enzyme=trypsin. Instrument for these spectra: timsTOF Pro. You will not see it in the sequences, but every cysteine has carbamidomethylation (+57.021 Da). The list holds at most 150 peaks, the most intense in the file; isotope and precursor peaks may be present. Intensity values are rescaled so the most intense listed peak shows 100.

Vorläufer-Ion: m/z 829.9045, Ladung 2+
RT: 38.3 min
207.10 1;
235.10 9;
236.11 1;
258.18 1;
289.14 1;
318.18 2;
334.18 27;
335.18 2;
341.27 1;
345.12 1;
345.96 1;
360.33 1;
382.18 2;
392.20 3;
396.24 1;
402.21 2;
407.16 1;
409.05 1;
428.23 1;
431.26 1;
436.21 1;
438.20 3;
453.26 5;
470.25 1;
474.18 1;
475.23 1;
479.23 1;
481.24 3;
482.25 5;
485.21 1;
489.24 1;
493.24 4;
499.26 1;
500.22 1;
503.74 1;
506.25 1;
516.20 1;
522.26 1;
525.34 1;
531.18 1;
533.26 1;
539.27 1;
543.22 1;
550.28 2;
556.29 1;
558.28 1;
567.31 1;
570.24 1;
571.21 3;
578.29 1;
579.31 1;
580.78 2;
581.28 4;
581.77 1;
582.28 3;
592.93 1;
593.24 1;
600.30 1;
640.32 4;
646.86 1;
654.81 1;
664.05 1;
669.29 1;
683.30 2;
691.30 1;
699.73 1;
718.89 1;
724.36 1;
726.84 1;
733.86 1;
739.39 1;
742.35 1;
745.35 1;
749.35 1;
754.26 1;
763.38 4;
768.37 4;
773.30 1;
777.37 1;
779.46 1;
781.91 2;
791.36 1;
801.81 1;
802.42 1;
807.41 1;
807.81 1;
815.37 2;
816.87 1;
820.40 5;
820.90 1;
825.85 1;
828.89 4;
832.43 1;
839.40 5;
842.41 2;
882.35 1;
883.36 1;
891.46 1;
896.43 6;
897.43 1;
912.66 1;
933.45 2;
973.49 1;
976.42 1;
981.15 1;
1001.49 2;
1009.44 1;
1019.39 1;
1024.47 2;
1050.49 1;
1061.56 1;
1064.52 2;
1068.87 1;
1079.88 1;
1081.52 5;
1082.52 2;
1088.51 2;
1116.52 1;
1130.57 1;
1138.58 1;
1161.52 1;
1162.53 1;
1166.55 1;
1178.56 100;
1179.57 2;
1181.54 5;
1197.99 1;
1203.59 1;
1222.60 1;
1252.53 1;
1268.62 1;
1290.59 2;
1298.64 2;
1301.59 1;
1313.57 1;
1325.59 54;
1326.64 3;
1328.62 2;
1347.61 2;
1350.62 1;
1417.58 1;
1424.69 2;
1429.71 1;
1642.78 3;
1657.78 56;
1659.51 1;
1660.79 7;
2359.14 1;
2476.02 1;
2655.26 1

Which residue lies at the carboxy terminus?
That is lysine (K).

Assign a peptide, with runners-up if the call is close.
* AYVFPGQGAQFTGMGK (confidence 0.99)

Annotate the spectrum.
1178.56 -> y12 | 334.18 -> b3 | 235.10 -> b2 | 896.43 -> y9 | 839.40 -> y8 | 1081.52 -> y11 | 820.40 -> b8 | 768.37 -> y7 | 763.38 -> b7 | 493.24 -> y5 | 640.32 -> y6 | 581.28 -> y12-NH3++ | 392.20 -> y4 | 481.24 -> b4 | 1424.69 -> y14 | 580.78 -> y12-H2O++ | 1024.47 -> y10 | 1179.57 -> y12 M+1 | 1082.52 -> y11 M+1 | 335.18 -> b3 M+1 | 1001.49 -> b10-H2O | 578.29 -> b5 | 654.81 -> y13-NH3++ | 503.74 -> y10-H2O++ | 745.35 -> b7-H2O | 1161.52 -> y12-NH3 | 897.43 -> y9 M+1 | 1166.55 -> b11 | 1162.53 -> y12-NH3 M+1 | 475.23 -> y5-H2O